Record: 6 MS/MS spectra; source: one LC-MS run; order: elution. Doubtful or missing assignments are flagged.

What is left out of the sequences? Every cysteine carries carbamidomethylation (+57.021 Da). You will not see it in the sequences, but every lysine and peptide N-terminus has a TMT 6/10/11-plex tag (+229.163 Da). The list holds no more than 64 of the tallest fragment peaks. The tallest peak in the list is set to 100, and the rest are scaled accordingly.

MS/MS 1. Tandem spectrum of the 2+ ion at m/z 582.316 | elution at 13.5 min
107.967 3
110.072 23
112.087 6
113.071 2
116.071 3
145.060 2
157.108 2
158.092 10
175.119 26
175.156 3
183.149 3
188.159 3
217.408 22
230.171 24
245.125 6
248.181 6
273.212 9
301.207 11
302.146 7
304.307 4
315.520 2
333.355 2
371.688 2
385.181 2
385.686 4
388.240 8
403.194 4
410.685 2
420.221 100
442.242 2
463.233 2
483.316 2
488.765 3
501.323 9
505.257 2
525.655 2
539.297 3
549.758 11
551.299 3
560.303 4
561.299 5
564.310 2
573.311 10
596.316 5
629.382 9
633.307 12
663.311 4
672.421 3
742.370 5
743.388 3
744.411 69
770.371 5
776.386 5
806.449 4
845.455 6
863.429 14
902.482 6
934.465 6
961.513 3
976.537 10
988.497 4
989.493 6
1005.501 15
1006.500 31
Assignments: 112.087 imm R-NH3, 145.060 internal-GS, 157.108 y1-H2O, 158.092 y1-NH3, 175.119 y1, 230.171 whole tag, 245.125 y2-NH3, 273.212 a1, 301.207 b1, 302.146 y3-NH3, 388.240 b2, 403.194 y4-NH3, 420.221 y4, 483.316 b3-H2O, 501.323 b3, 573.311 precursor-H2O++, 629.382 b4, 663.311 y6, 744.411 b5, 776.386 y7, 845.455 b6, 863.429 y8, 902.482 b7
Best candidate: ASLQDTGSR, 0.99
Mods: only the fixed ones
Protein match: Zinc finger and SCAN domain containing 21 (Zscan21, Q6AXN8)
Residues: 333-341
Stretches of unproven order: none

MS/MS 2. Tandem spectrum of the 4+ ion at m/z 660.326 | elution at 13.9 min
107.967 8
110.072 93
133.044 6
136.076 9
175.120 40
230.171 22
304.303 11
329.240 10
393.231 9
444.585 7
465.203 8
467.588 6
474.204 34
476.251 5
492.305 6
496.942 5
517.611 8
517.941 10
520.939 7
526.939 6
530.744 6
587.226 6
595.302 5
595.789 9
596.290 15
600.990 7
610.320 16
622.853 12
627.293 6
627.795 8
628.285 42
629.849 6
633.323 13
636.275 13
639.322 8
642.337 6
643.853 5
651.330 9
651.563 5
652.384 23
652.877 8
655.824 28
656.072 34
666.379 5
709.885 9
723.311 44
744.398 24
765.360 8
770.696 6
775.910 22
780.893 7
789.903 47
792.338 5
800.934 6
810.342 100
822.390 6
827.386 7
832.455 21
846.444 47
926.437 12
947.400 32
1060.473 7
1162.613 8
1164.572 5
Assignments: 110.072 imm H, 133.044 imm C(cam), 136.076 imm Y, 175.120 y1, 230.171 whole tag, 329.240 b1, 444.585 b7+++, 465.203 y8-H2O++, 474.204 y8++, 476.251 y4, 492.305 b2, 526.939 b9+++, 530.744 y9++, 610.320 b11+++, 622.853 b6++, 636.275 y5, 639.322 b12+++, 655.824 precursor-H2O++++, 656.072 precursor-NH3++++, 666.379 b7++, 709.885 b8++, 723.311 y6, 770.696 y17+++, 780.893 b9-H2O++, 789.903 b9++, 792.338 y7-H2O, 810.342 y7, 846.444 b10++, 947.400 y8, 1060.473 y9
Best candidate: VYHKEESSCIHSSCTAER, 0.99
Mods: only the fixed ones
Stretches of unproven order: H3-E6, T15-E17

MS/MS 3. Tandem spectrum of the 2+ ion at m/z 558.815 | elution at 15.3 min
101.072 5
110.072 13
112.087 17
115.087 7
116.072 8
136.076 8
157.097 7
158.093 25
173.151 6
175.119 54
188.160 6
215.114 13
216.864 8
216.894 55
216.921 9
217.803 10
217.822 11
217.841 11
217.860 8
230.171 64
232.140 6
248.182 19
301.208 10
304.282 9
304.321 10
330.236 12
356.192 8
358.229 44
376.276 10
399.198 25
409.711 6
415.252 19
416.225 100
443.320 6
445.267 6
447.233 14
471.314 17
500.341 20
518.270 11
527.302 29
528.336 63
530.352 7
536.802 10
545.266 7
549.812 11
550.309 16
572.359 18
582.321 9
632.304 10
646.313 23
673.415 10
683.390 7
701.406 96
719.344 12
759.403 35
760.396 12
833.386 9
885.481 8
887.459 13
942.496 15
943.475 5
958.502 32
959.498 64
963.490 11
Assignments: 101.072 imm Q, 112.087 imm R-NH3, 158.093 y1-NH3, 175.119 y1, 215.114 y2-NH3, 230.171 whole tag, 232.140 y2, 330.236 a1, 358.229 b1, 399.198 y4-NH3, 416.225 y4, 443.320 a2, 471.314 b2, 545.266 y5, 549.812 precursor-H2O++, 550.309 precursor-NH3++, 572.359 b3, 646.313 y6, 683.390 b4-H2O, 701.406 b4, 759.403 y7, 885.481 b6, 942.496 b7
Best candidate: QLTEPSGR, 0.99
Mods: only the fixed ones
Protein match: C2CD2-like (C2cd2l, F7EUW3)
Residues: 517-524
Stretches of unproven order: P5-S6

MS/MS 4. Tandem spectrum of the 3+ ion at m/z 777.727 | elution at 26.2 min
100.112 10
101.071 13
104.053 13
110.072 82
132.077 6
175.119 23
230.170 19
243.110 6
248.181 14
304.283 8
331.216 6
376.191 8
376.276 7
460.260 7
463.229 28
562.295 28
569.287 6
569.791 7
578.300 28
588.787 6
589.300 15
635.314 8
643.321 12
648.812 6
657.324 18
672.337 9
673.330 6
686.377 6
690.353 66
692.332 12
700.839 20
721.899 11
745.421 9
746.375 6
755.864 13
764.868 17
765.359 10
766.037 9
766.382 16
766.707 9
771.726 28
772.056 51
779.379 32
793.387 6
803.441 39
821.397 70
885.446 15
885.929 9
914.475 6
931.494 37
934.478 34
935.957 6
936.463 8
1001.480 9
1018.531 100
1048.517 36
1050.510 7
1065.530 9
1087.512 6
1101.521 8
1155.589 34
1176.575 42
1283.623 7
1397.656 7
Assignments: 101.071 imm Q, 104.053 imm M, 110.072 imm H, 175.119 y1, 230.170 whole tag, 243.110 internal-NQ, 331.216 b1, 376.191 y3, 460.260 b2, 463.229 y4, 562.295 y5, 569.287 y10-H2O++, 569.791 y10-NH3++, 578.300 y10++, 589.300 b3, 648.812 b9-NH3++, 657.324 b9++, 672.337 b4-H2O, 673.330 y6-NH3, 690.353 b4, 692.332 b10-NH3++, 700.839 b10++, 755.864 b11-H2O++, 764.868 b11++, 771.726 precursor-H2O+++, 772.056 precursor-NH3+++, 803.441 y7, 821.397 b5, 885.446 b13++, 914.475 y8-NH3, 931.494 y8, 934.478 b6, 936.463 y16++, 1018.531 y9, 1048.517 b7, 1155.589 y10, 1176.575 b8
Best candidate: TEETMLNQHSQLQVSSNR, 0.99
Mods: only the fixed ones
Protein match: Prickle planar cell polarity protein 2 (Prickle2, A0ABK0LLG8)
Residues: 347-364
Stretches of unproven order: L12-Q13, S16-N17

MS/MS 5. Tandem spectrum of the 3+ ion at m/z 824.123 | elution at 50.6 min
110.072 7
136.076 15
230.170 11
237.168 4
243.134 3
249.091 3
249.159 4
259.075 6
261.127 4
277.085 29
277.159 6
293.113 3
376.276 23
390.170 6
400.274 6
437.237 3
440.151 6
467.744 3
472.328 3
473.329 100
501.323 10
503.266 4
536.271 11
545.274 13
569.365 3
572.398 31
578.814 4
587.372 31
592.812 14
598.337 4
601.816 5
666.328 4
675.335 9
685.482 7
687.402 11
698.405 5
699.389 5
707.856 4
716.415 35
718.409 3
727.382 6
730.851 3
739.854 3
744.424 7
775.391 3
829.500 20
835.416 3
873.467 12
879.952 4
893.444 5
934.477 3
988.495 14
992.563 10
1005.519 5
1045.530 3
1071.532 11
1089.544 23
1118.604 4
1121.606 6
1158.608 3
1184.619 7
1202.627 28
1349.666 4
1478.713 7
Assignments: 110.072 imm H, 230.170 whole tag, 376.276 y1, 503.266 b3, 572.398 y3, 685.482 y4, 835.416 b6, 893.444 b15++, 934.477 b7, 988.495 b8-NH3, 1005.519 b8, 1118.604 b9
Best candidate: ESGAFNVALCELAGHLPVK, 0.55; else ESGAFNVALCELAGHLVPK, 0.30
These differ by one swap of neighbours.
Apparently also in the isolation window: GITWGEDTLM(+15.99)EYLENPK/3 at m/z 824.09, with 400.274 b2, 473.329 y2, 501.323 b3, 587.372 y3, 687.402 b4, 716.415 y4, 744.424 b5, 829.500 y5, 873.467 b6, 992.563 y6, 1089.544 b8, 1121.606 y7, 1202.627 b9, 1349.666 b10, 1478.713 b11

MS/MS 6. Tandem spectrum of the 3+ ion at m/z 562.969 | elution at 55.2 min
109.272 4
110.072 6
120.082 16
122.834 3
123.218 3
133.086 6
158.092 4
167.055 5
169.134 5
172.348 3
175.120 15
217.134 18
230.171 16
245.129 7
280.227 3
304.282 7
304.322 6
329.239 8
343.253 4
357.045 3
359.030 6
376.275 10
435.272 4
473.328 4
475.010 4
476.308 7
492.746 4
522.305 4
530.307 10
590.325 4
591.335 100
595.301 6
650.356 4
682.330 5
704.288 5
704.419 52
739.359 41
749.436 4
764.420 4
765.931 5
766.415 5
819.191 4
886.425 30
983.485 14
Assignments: 120.082 imm F, 158.092 y1-NH3, 175.120 y1, 217.134 internal-PF-CO, 230.171 whole tag, 245.129 internal-PF, 329.239 b1, 435.272 y3, 476.308 b2, 591.335 b3, 595.301 y4, 682.330 y5, 704.419 b4, 739.359 y6, 886.425 y7, 983.485 y8
Best candidate: VFDLPFGSCLFR, 0.99
Mods: only the fixed ones
Protein match: BMP-binding endothelial regulator protein (Bmper, A6JYA2)
Residues: 230-241
Stretches of unproven order: L10-F11

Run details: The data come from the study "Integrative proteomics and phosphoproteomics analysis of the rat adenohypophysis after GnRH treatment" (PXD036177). The sample analysed here came from Rattus norvegicus. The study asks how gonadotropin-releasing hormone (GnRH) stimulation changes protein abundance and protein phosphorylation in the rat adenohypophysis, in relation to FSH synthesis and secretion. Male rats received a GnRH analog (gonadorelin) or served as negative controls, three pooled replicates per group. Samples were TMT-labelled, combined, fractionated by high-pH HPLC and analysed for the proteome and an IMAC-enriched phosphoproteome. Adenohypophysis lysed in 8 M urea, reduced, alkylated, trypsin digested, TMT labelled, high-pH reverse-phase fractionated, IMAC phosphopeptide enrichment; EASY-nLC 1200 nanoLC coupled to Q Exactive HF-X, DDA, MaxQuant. Recorded for this sample: material: adenohypophysis; multiplexed conditions: negative control and GnRH (gonadorelin) treated. The sample was digested using trypsin. Fragmented by HCD.